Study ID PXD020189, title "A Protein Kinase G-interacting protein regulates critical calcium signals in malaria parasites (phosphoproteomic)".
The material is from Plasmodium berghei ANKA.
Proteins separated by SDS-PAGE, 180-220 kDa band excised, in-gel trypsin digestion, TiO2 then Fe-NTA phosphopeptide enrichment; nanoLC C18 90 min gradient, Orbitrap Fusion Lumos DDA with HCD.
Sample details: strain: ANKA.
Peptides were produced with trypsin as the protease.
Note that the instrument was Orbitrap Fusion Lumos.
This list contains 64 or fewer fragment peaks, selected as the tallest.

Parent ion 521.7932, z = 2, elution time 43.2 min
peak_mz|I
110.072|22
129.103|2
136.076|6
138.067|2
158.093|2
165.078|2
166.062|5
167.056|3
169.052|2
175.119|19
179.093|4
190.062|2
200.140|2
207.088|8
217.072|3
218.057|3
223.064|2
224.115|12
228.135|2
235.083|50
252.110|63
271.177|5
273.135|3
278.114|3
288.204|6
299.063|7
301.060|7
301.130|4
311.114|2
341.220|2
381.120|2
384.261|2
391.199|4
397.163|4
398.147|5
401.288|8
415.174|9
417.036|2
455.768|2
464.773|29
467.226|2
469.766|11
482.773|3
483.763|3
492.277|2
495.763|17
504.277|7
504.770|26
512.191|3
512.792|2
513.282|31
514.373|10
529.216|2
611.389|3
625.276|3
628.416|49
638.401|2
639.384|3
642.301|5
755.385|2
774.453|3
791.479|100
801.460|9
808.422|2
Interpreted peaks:
175.12: y1 +R
288.20: y2 +L
401.29: y3 +I
514.37: y4 +L
628.42: y5 +N
791.48: y6 +Y
464.77: y7++ +H
252.11: b2 +NH
415.17: b3 +Y
529.22: b4 +N
642.30: b5 +L
755.39: b6 +I
158.09: y1-NH3
271.18: y2-NH3
384.26: y3-NH3
611.39: y5-NH3
774.45: y6-NH3
235.08: b2-NH3
397.16: b3-H2O
398.15: b3-NH3
512.19: b4-NH3
625.28: b5-NH3
224.12: a2
512.79: prec-H2O++
513.28: prec-NH3++
200.14: int. NL-CO
228.14: int. NL
273.14: int. HY-CO
278.11: int. YN
301.13: int. HY
341.22: int. NLI
391.20: int. YNL
110.07: immonium H
136.08: immonium Y
Assignment: NHYNLILR
ID confidence: very strong, 99%
Other contenders: none in contention
Modified residues: none | Chemical formula: C47H75N15O12 | Cleavages seen: 7 of 7 | Observed mass: 1041.572 Da